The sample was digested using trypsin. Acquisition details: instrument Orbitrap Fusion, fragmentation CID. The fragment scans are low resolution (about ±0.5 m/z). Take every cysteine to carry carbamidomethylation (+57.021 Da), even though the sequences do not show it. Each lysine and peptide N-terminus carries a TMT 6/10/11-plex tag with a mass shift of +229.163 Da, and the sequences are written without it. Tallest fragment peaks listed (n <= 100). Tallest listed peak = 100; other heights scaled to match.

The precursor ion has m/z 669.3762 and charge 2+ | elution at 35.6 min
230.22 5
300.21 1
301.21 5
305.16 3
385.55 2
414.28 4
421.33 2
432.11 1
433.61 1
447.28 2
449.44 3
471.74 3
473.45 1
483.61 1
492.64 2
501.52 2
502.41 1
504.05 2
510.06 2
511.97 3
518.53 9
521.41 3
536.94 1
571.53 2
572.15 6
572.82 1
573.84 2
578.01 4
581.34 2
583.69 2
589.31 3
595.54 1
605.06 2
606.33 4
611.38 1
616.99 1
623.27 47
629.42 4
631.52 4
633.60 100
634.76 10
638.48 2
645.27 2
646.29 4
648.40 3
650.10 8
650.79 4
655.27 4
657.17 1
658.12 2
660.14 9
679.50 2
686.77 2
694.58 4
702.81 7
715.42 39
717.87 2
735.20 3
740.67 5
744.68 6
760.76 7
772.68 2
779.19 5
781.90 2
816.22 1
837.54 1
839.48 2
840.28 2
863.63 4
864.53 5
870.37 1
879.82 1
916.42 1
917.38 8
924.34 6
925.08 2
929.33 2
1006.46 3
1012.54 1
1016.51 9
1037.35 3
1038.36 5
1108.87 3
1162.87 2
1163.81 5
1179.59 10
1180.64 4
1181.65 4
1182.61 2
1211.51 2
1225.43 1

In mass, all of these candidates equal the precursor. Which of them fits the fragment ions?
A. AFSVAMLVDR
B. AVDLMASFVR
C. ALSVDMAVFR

Best fit: C
Matching b and y ions: 6 for A, 5 for B and 13 for C.

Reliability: 0.99
Interpreted peaks:
- y3, 421.33
- y5, 623.27
- y8, 924.34
- b1, 301.21
- b2, 414.28
- b5, 715.42
- b7, 917.38
- b8, 1016.51
- y2-NH3, 305.16
- y5-NH3, 606.33
- prec-H2O²⁺, 660.14